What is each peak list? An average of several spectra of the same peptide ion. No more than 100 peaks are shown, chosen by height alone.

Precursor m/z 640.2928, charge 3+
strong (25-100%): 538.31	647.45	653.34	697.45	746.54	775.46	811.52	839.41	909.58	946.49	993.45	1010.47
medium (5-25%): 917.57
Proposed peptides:
1. YPIEHGIVGNWDDM[Oxidation]EK	0.90
Mods: oxidation on M14
Monoisotopic mass: 1917.8567 Da
Share of listed intensity explained: 57%
Bond coverage: 5 of 15
Fragment annotation:
y4	538.31
y5	653.34
y6	839.41
y8	1010.47
b6	697.45
b8	909.58

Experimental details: The sample analysed here came from Zea mays. The spectra were recorded with HCD fragmentation. The fragment scans are low resolution (about ±0.5 m/z).